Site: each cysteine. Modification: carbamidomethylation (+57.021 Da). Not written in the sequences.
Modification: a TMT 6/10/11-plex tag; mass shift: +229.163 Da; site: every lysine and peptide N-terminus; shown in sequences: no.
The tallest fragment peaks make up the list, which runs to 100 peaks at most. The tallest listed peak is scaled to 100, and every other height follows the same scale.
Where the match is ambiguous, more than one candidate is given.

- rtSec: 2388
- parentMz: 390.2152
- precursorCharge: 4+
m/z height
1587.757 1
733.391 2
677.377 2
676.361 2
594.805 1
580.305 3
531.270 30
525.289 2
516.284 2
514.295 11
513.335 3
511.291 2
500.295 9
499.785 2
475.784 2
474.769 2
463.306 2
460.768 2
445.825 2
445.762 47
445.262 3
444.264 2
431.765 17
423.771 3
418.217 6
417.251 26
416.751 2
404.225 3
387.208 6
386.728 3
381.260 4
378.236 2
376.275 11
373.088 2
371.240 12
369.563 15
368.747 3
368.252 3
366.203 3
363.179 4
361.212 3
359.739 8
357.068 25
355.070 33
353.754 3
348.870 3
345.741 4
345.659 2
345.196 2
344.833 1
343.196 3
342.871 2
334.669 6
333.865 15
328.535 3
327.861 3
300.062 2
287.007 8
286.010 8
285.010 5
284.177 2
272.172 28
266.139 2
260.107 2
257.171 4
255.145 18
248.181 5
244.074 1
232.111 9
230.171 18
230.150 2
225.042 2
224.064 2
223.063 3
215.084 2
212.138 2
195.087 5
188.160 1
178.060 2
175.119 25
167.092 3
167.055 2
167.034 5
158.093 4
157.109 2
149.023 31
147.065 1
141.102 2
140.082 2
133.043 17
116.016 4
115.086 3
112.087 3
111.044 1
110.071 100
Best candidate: MKN(+0.98)GHCVPR, 99%
Calculated mass: 1556.8321 Da
Precursor mass error: -0.3 ppm
Share of listed intensity explained: 54%
Backbone bonds with an ion: 8 of 8
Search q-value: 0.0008
Measured neutral mass: 1556.832 Da
Ions assigned: imm H (110.071), imm R-NH3 (112.087), imm C(cam) (133.043), y1-H2O (157.109), y1-NH3 (158.093), internal-GH-CO (167.092), y1 (175.119), internal-GH (195.087), tag ion (230.171), internal-CV-CO (232.111), y2-NH3 (255.145), internal-CV (260.107), y4^2 (266.139), y2 (272.172), y5^2 (334.669), b5^3 (343.196), b2^2 (359.739), b1 (361.212), y6^2 (363.179), y3 (371.240), b3^2 (417.251), b4^2 (445.762), b5^2 (514.295), y4 (531.270)

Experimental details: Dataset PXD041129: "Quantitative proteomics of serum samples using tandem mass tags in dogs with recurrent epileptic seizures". Sample: Canis lupus. Protein digestion was performed with trypsin. The experiment used Q Exactive as its mass spectrometer.